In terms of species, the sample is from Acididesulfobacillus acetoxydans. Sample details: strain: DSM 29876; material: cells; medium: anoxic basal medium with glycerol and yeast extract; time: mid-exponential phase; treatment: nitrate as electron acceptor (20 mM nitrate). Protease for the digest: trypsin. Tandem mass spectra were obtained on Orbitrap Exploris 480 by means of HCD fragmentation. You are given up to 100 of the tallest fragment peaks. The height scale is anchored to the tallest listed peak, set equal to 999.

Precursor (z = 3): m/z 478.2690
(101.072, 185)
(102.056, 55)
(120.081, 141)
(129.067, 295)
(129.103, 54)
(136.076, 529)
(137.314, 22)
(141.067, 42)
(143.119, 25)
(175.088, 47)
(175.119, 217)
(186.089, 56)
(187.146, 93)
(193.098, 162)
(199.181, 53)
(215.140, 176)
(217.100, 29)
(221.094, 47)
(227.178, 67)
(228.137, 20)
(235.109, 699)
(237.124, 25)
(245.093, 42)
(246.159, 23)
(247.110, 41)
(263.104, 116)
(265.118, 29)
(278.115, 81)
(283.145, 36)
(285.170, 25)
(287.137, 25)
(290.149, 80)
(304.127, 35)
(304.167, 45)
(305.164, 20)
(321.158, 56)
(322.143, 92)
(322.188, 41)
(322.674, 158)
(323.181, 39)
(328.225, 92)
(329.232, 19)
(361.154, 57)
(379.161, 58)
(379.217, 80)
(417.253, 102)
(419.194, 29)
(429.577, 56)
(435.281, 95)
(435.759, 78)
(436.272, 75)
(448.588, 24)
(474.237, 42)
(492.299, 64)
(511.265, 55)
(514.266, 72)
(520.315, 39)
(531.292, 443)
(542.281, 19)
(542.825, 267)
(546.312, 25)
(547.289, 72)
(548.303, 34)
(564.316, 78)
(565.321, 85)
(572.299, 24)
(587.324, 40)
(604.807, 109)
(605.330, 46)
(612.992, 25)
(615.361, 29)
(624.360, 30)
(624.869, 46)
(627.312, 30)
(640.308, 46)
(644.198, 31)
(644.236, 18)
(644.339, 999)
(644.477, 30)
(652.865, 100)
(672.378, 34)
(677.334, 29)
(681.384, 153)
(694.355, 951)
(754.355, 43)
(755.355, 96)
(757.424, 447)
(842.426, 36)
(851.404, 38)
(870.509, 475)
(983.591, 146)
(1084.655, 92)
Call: AGGYTLLLPKEDR
Confidence in the match: 99%
Also possible: none in contention
Mods: none; Monoisotopic mass: 1431.7722 Da; Intensity explained: 56%; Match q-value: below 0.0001; Precursor neutral mass: 1431.785 Da; Stretches of unproven order: none
Interpreted peaks:
a2+: 101.072
imm E: 102.056
b2+: 129.067
imm Y: 136.076
y1+: 175.119
b3+: 186.089
int(TL-CO): 187.146
int(GY-CO): 193.098
int(LL-CO): 199.181
int(TL): 215.140
int(GY): 221.094
int(LL): 227.178
int(YT-CO): 237.124
int(YT-H2O): 247.110
int(YT): 265.118
int(GGY): 278.115
y2+: 290.149
int(GYT): 322.143
y5++: 322.674
int(TLL): 328.225
int(GGYT): 379.161
y6++: 379.217
y3+: 419.194
y7++: 435.759
y8++: 492.299
y9++: 542.825
y4+: 547.289
y10-H2O++: 615.361
y10++: 624.360
y5-NH3+: 627.312
y5+: 644.339
y11++: 652.865
y12-H2O++: 672.378
y12++: 681.384
y6+: 757.424
y7+: 870.509
y8+: 983.591
y9+: 1084.655
Likely also present: GRAPEENLELFR (3+), giving b3+ 285.170, y2+ 322.188, b5+ 511.265, y4+ 564.316, b6+ 640.308, b7+ 754.355